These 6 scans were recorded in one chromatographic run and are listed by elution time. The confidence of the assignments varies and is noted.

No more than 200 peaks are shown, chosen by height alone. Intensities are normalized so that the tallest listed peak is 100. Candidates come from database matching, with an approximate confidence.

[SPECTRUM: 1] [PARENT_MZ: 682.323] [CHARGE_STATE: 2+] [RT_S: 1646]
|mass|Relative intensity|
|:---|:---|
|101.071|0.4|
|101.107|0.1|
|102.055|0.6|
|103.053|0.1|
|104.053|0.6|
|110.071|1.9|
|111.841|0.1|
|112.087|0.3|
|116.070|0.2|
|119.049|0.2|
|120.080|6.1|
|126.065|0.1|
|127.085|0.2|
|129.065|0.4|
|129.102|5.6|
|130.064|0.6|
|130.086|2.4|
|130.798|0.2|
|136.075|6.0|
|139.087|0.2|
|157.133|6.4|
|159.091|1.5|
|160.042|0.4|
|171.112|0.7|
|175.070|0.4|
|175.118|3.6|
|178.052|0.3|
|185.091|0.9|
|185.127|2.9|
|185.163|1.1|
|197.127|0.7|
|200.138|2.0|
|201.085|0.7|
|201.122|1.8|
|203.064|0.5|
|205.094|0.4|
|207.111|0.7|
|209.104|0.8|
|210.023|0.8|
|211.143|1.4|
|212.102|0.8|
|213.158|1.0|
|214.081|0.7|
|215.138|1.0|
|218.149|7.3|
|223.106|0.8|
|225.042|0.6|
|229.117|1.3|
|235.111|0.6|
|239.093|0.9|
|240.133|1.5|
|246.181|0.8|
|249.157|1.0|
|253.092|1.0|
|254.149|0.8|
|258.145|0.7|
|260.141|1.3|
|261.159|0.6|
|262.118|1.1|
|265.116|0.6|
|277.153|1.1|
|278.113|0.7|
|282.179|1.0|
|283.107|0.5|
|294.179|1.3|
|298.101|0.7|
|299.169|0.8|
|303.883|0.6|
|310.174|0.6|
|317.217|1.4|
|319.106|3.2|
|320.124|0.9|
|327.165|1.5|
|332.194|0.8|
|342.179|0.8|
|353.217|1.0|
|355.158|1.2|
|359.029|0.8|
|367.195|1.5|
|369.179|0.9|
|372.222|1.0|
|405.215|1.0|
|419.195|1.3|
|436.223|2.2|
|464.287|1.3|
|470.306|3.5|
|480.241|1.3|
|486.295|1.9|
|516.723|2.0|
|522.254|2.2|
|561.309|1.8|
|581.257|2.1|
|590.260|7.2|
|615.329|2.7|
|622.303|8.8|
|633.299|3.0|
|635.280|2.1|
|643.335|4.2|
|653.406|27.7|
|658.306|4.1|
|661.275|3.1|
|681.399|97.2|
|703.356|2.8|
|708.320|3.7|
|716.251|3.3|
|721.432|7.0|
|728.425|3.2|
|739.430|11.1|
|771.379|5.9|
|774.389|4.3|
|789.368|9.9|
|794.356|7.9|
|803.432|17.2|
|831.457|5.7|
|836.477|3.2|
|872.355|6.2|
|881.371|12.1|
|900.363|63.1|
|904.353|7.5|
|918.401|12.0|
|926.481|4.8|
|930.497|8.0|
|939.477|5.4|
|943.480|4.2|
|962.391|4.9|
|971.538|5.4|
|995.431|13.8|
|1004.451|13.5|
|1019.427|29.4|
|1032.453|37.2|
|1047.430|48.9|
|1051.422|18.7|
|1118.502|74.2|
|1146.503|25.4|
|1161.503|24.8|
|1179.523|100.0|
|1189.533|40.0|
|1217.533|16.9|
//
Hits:
1) AIFNESSEFVAK + a sodium ion in place of a proton (+21.982 Da) (site open)	90%
Measured neutral mass: 1362.631 Da
Peaks accounted for:
y2: 218.15
y3: 317.22
y4: 464.29
y7: 789.37
y8: 918.40
y9: 1032.45
y9++: 516.72
y10: 1179.52
y10++: 590.26
b2: 185.13
b3: 332.19
b8: 900.36
b9: 1047.43
b10: 1146.50
b11: 1217.53
y1-H2O: 129.10
y1-NH3: 130.09
y2-H2O: 200.14
y2-NH3: 201.12
y10-H2O: 1161.50
y10-H2O++: 581.26
a2: 157.13
a10: 1118.50
a11: 1189.53
internal VA: 171.11
internal SS: 175.07
internal IF: 261.16
internal FN: 262.12
imm. K: 101.11
imm. E: 102.06
imm. F: 120.08

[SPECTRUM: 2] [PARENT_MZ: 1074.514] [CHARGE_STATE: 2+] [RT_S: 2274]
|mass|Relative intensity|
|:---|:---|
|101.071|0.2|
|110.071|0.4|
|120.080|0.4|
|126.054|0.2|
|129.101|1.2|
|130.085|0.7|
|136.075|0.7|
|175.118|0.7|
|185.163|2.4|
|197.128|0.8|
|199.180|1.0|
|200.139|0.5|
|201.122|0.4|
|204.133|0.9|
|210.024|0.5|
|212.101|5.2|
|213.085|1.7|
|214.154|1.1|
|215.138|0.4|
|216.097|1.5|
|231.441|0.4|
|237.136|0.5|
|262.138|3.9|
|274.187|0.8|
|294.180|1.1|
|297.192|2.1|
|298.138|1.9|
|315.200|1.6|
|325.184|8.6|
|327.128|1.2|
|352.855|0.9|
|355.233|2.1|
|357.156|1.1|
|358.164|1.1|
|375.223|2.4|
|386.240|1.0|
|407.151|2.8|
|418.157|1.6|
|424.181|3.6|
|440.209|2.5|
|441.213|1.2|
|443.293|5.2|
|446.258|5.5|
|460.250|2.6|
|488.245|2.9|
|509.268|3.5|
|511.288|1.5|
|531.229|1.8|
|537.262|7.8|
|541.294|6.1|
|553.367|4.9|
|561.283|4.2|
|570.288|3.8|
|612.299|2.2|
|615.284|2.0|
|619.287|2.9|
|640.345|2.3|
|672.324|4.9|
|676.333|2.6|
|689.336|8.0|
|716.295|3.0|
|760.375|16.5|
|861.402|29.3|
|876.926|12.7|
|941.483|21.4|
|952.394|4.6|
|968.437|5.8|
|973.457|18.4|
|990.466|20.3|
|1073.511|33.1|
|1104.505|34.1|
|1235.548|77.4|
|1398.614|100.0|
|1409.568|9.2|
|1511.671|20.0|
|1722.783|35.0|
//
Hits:
1) VLPDPNLYMNETAQDAIDK with an M+1 precursor	90%
2) VLPDPN(+0.98)LYMNETAQDAIDK	10%
Deamidation and a 13C precursor both add about 1 Da.
Measured neutral mass: 2147.013 Da (M+1 peak)
Peaks accounted for under the best match:
y2: 262.14
y3: 375.22
y4: 446.26
y5: 561.28
y6: 689.34
y7: 760.38
y9: 990.47
y10: 1104.51
y11: 1235.55
y12: 1398.61
y15: 1722.78
y1-H2O: 129.10
y1-NH3: 130.09
y6-NH3: 672.32
a2: 185.16
internal PN: 212.10
internal PD: 213.09
internal PNL: 325.18
internal DPN: 327.13
internal PDPN: 424.18
internal DPNL: 440.21
internal PNLY: 488.25
internal PDPNL: 537.26
internal PNLYM: 619.29
imm. Q: 101.07
imm. Y: 136.08
internal DPNL iso1: 441.21

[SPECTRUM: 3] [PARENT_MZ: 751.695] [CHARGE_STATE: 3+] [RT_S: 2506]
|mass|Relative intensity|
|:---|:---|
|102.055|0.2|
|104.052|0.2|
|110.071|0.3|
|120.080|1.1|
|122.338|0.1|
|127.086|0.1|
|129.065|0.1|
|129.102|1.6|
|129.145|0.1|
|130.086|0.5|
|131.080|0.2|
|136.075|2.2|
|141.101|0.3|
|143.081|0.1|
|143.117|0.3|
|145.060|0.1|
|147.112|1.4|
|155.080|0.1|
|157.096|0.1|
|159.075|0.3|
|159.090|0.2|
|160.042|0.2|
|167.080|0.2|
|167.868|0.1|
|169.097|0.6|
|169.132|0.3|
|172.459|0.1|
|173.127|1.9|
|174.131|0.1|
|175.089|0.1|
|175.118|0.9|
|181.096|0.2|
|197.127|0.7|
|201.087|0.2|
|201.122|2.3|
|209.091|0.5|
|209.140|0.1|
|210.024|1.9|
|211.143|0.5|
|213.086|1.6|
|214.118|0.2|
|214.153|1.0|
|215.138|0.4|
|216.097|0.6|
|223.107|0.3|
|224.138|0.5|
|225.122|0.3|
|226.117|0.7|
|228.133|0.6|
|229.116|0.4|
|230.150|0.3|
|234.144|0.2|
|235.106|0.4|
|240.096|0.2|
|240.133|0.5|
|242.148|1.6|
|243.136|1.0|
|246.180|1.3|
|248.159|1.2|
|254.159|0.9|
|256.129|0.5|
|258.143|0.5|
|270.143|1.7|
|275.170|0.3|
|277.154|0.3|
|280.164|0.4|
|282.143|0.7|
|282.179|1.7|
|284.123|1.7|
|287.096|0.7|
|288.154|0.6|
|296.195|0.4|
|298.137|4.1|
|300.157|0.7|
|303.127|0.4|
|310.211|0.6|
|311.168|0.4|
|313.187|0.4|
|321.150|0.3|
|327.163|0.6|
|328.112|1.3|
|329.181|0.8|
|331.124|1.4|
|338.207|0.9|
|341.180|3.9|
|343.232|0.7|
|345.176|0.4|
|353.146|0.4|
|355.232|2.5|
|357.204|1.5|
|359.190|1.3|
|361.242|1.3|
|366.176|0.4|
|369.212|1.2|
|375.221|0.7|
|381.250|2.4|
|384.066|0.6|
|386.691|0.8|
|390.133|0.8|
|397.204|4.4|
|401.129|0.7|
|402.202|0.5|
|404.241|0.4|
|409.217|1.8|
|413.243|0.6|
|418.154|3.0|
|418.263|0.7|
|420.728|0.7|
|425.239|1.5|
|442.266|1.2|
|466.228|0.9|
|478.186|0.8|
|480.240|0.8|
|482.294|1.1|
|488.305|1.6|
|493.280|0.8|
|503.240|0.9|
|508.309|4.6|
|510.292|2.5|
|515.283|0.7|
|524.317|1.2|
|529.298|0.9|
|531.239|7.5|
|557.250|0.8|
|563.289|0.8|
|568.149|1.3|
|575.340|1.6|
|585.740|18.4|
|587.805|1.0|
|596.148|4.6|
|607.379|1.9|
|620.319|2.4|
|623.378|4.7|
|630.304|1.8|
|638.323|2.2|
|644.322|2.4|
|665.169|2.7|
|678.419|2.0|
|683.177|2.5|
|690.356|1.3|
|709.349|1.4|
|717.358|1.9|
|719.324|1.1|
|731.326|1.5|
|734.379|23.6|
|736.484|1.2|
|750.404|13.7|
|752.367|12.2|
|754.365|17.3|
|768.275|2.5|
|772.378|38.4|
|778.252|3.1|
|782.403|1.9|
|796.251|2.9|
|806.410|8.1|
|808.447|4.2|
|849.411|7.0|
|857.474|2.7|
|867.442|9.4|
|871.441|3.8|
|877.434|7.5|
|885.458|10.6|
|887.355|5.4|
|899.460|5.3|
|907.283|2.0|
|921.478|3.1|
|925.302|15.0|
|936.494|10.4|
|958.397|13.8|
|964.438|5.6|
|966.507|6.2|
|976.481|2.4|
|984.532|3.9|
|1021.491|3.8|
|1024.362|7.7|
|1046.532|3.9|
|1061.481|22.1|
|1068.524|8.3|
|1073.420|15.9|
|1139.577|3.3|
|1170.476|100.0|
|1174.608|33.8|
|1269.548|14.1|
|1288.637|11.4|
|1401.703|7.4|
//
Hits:
1) LSIEQ(+0.98)GPTLSYPDDPIDAYR with an M+2 precursor	45%
2) LSIEQGPTLSYPDDPIDAYR with an M+3 precursor	25%
3) something else	30%
Deamidation and a 13C precursor both add about 1 Da.
Measured neutral mass: 2252.063 Da (M+2 peak)
Peaks accounted for under the best match:
y1: 175.12
y3: 409.22
y6: 734.38
y7: 849.41
y8: 964.44
y9: 1061.48
y9++: 531.24
b2: 201.12
y2-NH3: 321.15
y6-NH3: 717.36
b3-H2O: 296.20
b4-H2O: 425.24
a2: 173.13
imm. E: 102.06
imm. Y: 136.08
a2 iso1: 174.13

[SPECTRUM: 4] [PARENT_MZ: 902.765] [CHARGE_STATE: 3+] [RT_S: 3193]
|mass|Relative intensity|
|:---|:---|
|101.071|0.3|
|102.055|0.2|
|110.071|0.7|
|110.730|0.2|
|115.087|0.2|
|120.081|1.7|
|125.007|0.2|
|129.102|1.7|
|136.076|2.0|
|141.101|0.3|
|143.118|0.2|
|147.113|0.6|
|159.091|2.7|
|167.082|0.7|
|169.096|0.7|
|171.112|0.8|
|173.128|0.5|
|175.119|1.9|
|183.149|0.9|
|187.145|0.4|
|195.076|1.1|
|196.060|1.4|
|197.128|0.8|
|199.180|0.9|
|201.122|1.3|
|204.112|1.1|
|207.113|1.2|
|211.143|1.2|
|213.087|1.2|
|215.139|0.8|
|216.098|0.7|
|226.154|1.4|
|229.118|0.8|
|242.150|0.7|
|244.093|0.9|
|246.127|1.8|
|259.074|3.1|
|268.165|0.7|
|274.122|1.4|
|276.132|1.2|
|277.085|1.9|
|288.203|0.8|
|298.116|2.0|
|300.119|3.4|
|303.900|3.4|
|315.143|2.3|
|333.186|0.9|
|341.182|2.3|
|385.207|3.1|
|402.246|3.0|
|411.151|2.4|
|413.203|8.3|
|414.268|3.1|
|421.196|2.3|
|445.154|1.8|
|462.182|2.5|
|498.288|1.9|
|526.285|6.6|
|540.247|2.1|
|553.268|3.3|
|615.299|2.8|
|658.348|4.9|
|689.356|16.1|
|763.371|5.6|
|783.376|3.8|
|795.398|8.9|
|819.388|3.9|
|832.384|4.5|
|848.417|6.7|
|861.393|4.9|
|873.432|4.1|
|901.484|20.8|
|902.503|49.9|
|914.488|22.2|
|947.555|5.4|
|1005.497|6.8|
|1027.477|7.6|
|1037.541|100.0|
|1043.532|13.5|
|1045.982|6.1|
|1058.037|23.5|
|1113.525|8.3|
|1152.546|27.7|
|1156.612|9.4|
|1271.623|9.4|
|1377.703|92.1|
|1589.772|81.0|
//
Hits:
1) EM(+15.99)WQPSDLLPDPKDPYFLDQVR with an M+1 precursor	85%
2) something else	15%
Measured neutral mass: 2705.273 Da (M+1 peak)
Peaks accounted for:
y1: 175.12
y3: 402.25
y8: 1037.54
y9: 1152.55
y11: 1377.70
y11++: 689.36
y13: 1589.77
y13++: 795.40
y18++: 1058.04
b2: 277.09
b2-CH4SO: 213.09
b2-H2O: 259.07
b3-H2O: 445.15
a1: 102.06
internal LP-CO: 183.15
internal DL-CO: 201.12
internal LP: 211.14
internal DQ-CO: 216.10
internal PK: 226.15
internal DL: 229.12
internal DQ: 244.09
internal PSD: 300.12
internal WQ: 315.14
internal DPK: 341.18
internal PSDL: 413.20
internal M(+15.99)WQ: 462.18
internal PSDLL: 526.29
imm. Q: 101.07
imm. F: 120.08
imm. Y: 136.08
imm. W: 159.09

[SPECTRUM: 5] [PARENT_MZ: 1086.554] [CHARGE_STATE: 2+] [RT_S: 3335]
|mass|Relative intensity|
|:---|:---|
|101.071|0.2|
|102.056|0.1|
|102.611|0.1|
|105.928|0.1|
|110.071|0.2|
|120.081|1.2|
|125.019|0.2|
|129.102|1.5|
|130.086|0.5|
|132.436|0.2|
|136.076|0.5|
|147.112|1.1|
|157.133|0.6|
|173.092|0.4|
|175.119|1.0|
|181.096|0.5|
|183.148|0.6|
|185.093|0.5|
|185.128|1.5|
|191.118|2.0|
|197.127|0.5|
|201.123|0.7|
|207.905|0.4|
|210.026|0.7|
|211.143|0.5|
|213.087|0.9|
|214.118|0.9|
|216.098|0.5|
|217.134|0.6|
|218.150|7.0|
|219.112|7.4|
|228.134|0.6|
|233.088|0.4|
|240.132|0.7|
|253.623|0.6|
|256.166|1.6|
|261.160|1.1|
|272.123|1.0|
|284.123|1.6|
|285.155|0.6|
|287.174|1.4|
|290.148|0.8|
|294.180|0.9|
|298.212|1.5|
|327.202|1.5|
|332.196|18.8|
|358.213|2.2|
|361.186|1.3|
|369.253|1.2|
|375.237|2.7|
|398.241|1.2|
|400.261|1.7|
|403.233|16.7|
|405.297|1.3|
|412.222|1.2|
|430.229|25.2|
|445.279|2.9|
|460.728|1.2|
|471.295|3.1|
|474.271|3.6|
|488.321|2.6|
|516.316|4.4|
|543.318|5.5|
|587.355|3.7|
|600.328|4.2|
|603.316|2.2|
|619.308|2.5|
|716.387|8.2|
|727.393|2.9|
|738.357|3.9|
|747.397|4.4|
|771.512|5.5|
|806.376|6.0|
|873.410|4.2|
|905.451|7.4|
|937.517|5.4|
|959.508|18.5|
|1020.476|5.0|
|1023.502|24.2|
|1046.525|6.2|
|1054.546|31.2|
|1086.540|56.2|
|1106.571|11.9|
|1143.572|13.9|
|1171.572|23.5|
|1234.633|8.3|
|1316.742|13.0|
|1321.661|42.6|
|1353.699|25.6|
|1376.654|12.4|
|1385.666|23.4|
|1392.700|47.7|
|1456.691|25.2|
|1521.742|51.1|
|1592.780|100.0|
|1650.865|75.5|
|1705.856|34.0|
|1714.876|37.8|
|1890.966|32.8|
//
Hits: no peptide assigned
Measured neutral mass: 2171.093 Da

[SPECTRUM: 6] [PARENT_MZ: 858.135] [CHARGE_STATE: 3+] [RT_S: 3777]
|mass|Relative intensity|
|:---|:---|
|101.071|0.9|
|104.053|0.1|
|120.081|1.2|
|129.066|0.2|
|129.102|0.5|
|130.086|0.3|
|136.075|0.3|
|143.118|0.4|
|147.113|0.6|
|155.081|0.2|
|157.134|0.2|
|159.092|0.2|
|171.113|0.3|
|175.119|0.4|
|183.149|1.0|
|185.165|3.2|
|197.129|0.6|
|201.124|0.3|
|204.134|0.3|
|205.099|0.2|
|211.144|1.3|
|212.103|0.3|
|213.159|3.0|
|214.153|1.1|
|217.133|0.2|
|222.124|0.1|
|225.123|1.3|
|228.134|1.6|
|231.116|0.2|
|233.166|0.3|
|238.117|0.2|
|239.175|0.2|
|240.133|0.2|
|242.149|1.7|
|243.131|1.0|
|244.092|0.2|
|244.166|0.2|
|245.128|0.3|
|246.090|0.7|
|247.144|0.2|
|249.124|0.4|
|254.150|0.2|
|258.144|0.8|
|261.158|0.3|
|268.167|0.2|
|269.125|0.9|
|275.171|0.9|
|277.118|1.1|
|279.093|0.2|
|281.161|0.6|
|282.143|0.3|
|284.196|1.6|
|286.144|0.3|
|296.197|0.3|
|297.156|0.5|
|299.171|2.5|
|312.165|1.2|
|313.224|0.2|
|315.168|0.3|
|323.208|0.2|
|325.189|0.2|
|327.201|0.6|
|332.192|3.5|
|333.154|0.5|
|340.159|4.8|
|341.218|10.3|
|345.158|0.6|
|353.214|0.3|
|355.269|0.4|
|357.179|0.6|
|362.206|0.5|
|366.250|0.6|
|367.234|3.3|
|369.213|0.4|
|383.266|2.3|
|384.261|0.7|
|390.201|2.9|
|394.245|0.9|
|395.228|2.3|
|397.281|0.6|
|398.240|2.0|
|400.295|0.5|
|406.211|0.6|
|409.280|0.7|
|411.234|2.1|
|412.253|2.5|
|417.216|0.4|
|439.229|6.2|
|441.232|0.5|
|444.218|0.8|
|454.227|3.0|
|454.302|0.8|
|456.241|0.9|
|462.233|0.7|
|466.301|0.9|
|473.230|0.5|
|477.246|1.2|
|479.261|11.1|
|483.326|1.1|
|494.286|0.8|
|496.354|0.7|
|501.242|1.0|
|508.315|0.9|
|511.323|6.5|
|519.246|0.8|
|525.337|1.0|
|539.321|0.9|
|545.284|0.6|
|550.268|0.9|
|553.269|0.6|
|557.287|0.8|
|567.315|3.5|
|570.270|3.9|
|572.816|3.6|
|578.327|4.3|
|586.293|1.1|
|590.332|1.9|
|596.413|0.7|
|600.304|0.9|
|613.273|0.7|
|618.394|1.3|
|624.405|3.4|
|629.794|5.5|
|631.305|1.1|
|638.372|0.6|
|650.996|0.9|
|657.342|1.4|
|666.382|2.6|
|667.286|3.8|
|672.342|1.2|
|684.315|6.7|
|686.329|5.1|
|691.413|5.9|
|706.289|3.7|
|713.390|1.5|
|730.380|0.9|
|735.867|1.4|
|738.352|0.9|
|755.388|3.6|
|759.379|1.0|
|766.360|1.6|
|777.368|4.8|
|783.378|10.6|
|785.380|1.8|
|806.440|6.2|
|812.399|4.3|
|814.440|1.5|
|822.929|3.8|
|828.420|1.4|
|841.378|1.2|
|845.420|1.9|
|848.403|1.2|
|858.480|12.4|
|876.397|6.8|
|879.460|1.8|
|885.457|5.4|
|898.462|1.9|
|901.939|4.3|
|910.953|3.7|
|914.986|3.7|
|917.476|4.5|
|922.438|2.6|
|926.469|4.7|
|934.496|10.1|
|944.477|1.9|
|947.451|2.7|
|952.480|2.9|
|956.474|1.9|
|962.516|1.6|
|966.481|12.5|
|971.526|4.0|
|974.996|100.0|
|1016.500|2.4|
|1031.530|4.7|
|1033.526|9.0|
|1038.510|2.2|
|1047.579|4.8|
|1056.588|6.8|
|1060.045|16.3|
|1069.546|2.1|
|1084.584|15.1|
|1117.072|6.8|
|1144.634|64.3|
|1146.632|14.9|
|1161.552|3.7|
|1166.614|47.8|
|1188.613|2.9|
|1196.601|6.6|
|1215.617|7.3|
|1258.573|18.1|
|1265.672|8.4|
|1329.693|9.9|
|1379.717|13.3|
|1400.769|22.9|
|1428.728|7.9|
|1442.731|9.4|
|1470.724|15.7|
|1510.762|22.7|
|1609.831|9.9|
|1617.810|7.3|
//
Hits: none found
Measured neutral mass: 2571.383 Da

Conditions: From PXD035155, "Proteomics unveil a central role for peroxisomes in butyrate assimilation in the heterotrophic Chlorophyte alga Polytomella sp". Derived from Polytomella sp. SAG 198.80. Sample conditions: strain: SAG 198.80; material: cells; medium: HAP medium with acetate (1 gC/L); time: exponential growth phase. The protein sample was treated with trypsin for digestion. Run on Q Exactive HF.